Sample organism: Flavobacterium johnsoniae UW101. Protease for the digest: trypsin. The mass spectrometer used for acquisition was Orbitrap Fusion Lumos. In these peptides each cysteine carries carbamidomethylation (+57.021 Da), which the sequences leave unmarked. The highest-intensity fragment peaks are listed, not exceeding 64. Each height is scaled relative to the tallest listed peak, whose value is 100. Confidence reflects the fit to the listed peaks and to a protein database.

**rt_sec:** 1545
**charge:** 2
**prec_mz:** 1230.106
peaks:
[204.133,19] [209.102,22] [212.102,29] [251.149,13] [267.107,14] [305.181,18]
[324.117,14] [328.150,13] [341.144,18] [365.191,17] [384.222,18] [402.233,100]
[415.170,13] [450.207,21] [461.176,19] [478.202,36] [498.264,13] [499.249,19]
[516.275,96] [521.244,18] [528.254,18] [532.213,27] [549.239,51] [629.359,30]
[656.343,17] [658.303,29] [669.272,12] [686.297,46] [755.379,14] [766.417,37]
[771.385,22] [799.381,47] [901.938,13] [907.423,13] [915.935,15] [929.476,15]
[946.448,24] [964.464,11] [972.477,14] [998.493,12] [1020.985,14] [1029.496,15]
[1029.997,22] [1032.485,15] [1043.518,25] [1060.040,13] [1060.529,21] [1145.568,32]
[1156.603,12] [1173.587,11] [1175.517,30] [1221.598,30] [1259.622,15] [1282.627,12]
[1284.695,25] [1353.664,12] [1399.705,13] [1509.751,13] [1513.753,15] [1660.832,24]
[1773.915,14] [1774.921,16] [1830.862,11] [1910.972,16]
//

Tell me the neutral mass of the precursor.
The neutral mass is 2458.197 Da, from (m/z − 1.00728) × 2.

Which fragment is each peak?
204.133 y2 +GK, 305.181 y3 +T, 402.233 y4 +P, 516.275 y5 +N, 629.359 y6 +I, 766.417 y7 +H, 929.476 y8 +Y, 1043.518 y9 +N, 1156.603 y10 +I, 1284.695 y11 +K, 1660.832 y14 +FND, 1773.915 y15 +L, 1910.972 y16 +H, 1060.040 y18(2+) +HA, 212.102 b2 +NP, 341.144 b3 +E, 478.202 b4 +H, 549.239 b5 +A, 686.297 b6 +H, 799.381 b7 +L, 946.448 b8 +F, 1175.517 b10 +ND, 1830.862 b15, 915.935 b15(2+), 972.477 b16(2+) +I, 1029.496 b17(2+) +N, 384.222 y4-18, 498.264 y5-18, 499.249 y5-17, 324.117 b3-17, 461.176 b4-17, 532.213 b5-17, 669.272 b6-17, 907.423 b15-17(2+), 1020.985 b17-17(2+), 450.207 a4, 521.244 a5, 658.303 a6, 771.385 a7, 1221.598 prec-17(2+), 209.102 int. HA, 251.149 int. HL, 267.107 int. EH, 365.191 int. HIN, 415.170 int. NYH, 528.254 int. INYH, 1029.997 b17(2+) iso1, 1774.921 y15 iso1

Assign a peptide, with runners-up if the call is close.
NPEHAHLFNDKINYHINPTGK
Match confidence: firm
Not ruled out: none found

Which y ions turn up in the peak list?
y2, y3, y4, y5, y6, y7, y8, y9, y10, y11, y14, y15, y16 and y18.

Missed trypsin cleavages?
1 left uncut: after K11.

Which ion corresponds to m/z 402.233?
m/z 402.233 represents y4, namely the last 4 residues (PTGK), charge 1+.